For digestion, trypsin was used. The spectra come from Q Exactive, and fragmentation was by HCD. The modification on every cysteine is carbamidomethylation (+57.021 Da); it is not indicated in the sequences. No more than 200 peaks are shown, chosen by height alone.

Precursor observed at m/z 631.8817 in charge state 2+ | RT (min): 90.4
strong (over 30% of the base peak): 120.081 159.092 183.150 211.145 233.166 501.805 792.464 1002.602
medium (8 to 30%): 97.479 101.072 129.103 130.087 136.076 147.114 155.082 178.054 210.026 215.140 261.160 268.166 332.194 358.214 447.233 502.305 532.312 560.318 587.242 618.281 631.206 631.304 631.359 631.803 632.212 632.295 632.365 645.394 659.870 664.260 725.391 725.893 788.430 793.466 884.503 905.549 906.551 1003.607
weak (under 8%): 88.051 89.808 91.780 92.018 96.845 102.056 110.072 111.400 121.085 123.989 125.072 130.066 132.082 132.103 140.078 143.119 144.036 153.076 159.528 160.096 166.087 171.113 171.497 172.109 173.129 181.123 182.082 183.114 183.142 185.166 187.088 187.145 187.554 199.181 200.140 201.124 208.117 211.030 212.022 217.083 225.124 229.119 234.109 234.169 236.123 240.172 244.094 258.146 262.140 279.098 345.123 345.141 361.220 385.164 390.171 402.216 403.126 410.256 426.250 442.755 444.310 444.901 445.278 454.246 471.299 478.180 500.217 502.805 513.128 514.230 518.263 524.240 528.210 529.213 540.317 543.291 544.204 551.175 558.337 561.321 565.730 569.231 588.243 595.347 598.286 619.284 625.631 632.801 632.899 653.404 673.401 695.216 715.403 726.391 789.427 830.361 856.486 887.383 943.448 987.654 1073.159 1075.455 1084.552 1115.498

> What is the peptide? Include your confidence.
{"FLPIFLSIGQK": "near certain, 99%"}

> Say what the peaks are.
immonium Q 101.072
immonium F 120.081
immonium F isotope 121.085
y1-H2O+ 129.103
y1-NH3+ 130.087
int. IG-CO 143.119
y1+ 147.114
int. IG 171.113
int. LS-CO 173.129
int. LS-H2O 183.114
int. LP-CO 183.150
int. LS 201.124
int. LP 211.145
a2+ 233.166
a2+ isotope 234.169
y2-NH3+ 258.146
b2+ 261.160
y3+ 332.194
b3+ 358.214
y4+ 445.278
b4+ 471.299
y9++ 501.805
y9++ isotope 502.305
y9++ 2nd isotope 502.805
y5+ 532.312
y6+ 645.394
y7+ 792.464
y7+ isotope 793.466
y8+ 905.549
y8+ isotope 906.551
y9+ 1002.602
y9+ isotope 1003.607

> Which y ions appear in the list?
y1, y3, y4, y5, y6, y7, y8 and y9.